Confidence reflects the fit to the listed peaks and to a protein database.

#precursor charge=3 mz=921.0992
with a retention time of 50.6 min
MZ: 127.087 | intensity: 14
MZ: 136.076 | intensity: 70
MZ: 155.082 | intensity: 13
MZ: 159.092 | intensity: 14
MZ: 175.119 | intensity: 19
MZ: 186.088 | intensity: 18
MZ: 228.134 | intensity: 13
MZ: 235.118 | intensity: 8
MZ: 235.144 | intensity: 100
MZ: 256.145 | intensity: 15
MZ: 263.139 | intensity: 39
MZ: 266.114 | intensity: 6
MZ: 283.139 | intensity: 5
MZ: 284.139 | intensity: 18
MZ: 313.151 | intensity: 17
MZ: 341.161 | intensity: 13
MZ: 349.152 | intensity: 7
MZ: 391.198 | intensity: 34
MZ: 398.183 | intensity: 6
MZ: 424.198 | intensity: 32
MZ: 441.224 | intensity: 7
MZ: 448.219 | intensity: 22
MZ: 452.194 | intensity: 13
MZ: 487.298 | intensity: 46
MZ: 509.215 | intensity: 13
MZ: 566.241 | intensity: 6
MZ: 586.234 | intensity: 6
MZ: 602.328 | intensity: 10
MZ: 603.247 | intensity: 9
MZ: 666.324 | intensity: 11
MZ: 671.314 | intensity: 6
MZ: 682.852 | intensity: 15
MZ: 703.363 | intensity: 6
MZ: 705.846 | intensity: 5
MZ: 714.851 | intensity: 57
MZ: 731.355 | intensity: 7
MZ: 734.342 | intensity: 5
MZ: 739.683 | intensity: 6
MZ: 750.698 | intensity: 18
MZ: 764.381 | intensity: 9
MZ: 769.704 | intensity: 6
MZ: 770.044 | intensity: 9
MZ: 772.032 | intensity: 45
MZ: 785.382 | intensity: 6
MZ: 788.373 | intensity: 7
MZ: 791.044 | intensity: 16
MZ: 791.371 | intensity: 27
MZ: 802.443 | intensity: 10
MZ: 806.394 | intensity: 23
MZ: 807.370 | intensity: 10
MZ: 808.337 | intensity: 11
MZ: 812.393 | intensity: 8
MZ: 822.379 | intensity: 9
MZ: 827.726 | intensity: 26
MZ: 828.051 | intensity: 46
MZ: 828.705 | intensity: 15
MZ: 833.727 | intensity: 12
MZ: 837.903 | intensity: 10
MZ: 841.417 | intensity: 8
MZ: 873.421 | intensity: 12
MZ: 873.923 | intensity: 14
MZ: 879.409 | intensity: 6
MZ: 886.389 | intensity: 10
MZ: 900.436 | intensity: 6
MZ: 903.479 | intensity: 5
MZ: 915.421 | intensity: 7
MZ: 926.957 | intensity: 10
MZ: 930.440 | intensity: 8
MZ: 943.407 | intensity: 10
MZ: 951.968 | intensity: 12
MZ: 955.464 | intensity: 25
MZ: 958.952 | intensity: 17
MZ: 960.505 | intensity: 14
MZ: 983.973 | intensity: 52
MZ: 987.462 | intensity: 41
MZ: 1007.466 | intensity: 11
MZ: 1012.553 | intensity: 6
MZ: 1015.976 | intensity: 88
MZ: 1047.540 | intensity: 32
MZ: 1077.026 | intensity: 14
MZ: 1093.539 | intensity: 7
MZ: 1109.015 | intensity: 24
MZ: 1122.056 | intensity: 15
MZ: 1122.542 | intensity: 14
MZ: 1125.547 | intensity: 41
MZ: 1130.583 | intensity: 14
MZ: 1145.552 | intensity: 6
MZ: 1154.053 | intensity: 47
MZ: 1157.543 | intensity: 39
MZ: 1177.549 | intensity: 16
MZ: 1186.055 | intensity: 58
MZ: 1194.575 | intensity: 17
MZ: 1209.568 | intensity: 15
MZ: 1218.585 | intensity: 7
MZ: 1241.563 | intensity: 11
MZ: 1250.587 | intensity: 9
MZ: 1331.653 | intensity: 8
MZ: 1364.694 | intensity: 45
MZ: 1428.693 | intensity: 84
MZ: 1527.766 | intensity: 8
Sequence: YVQGPWGGGNAM(+15.99)VPHM(+15.99)SGTSIDAQIR
Estimated confidence: 99%
Other possibilities: nothing close
Elemental formula: C118H181N35O38S2; Intensity explained: 71%; Bonds covered: 21 of 25; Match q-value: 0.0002; Source protein: Formate dehydrogenase (AO090701000046, Q2U9F8)
Annotation:
* 127.087 = internal-GP-CO
* 136.076 = immonium Y
* 155.082 = internal-GP
* 159.092 = immonium W
* 175.119 = y_1
* 186.088 = internal-QG
* 228.134 = internal-VQ
* 235.118 = internal-PH
* 235.144 = a_2
* 256.145 = internal-PW-CO
* 263.139 = b_2
* 283.139 = internal-QGP
* 284.139 = internal-PW
* 341.161 = internal-GPW
* 391.198 = b_3
* 398.183 = internal-GPWG
* 448.219 = b_4
* 487.298 = y_4
* 602.328 = y_5
* 666.324 = y_12++
* 682.852 = y_13-CH4SO++
* 705.846 = y_13-H2O++
* 714.851 = y_13++
* 731.355 = b_6
* 764.381 = y_14++
* 788.373 = b_7
* 802.443 = y_7
* 833.727 = y_24+++
* 837.903 = y_15++
* 841.417 = y_16-CH4SO++
* 873.421 = y_16++
* 873.923 = y_16++ 13C
* 903.479 = y_8
* 915.421 = precursor-NH3+++
* 926.957 = y_18-CH4SO++
* 930.440 = y_17++
* 955.464 = y_19-CH4SO++
* 958.952 = y_18++
* 960.505 = y_9
* 983.973 = y_20-CH4SO++
* 987.462 = y_19++
* 1007.466 = y_20-NH3++
* 1015.976 = y_20++
* 1047.540 = y_10
* 1109.015 = y_21++
* 1125.547 = y_22-CH4SO++
* 1130.583 = y_11-CH4SO
* 1154.053 = y_23-CH4SO++
* 1157.543 = y_22++
* 1177.549 = y_11-NH3
* 1186.055 = y_23++
* 1194.575 = y_11
* 1241.563 = y_24-NH3++
* 1331.653 = y_12
* 1364.694 = y_13-CH4SO
* 1428.693 = y_13
* 1527.766 = y_14

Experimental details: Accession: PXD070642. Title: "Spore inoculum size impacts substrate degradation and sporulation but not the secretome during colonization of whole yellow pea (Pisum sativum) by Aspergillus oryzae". The study's record names Lathyrus oleraceus and Aspergillus oryzae RIB40. The sample: material: aqueous extract of colonized pea; time: 7 days; medium: whole yellow pea (solid-state fermentation). The proteins had been digested by trypsin. MS instrument: Orbitrap Exploris 480.